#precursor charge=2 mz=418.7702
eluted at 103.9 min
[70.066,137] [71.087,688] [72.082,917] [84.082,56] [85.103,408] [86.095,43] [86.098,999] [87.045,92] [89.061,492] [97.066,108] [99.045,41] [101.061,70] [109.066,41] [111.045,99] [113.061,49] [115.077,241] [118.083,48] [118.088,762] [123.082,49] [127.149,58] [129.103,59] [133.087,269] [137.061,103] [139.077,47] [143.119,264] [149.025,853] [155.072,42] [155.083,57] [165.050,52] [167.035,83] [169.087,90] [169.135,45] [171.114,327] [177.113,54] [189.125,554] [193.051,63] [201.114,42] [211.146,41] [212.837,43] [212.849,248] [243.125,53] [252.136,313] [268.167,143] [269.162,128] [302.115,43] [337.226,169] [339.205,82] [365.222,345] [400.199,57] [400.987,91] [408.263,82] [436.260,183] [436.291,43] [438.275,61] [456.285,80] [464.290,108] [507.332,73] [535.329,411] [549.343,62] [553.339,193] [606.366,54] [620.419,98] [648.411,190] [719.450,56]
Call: VALPPGLAV (very high)
Modifications: none | Elemental formula: C40H69N9O10 | Calculated monoisotopic mass: 835.5167 Da | Precursor mass error: +10.9 ppm | Share of listed intensity explained: 53% | Bond coverage: 6 of 8 | Organism: Homo sapiens | Neutral mass: 835.526 Da
Matched peaks:
- P immonium, 70.07
- V immonium, 72.08
- L/I immonium, 86.10
- y1, 118.09
- a2, 143.12
- int. PG, 155.08
- b2, 171.11
- y2, 189.13
- int. LP, 211.15
- int. PPG, 252.14
- int. PGL, 268.17
- int. PGLA, 339.21
- int. LPPG, 365.22
- int. PPGLA, 436.26
- y5, 456.29
- a6, 507.33
- b6, 535.33
- y6, 553.34
- a7, 620.42
- b7, 648.41
- b8, 719.45

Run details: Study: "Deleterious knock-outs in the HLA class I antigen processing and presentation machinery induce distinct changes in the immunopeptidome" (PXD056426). The origin of the sample is Homo sapiens. The sample: strain: HAP1; material: cultured cells; extract: HLA class I immunopeptides (W6/32 immunoprecipitation). There was no protease digestion in this experiment. Data were collected with HCD fragmentation on Q Exactive HF.